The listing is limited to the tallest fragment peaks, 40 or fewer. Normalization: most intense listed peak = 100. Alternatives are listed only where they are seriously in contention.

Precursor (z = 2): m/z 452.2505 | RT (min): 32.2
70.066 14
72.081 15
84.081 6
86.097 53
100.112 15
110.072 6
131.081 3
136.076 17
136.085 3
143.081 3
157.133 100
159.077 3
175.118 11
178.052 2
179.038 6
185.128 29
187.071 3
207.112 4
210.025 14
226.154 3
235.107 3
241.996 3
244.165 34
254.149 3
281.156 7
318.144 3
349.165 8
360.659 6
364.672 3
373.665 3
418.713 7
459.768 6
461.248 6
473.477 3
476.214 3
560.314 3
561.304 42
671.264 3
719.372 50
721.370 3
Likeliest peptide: no confident match
Neutral mass: 902.486 Da

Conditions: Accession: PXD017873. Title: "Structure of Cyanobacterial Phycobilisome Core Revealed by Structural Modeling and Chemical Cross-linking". Species: Synechocystis sp. PCC 6803 substr. GT-S. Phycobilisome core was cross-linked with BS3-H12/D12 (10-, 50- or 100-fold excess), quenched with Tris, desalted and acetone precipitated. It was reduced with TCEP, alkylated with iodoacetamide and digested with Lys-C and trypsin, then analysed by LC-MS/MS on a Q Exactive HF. The sample: treatment: BS3 chemical cross-linking. Cleaved with trypsin. Spectra from Q Exactive HF.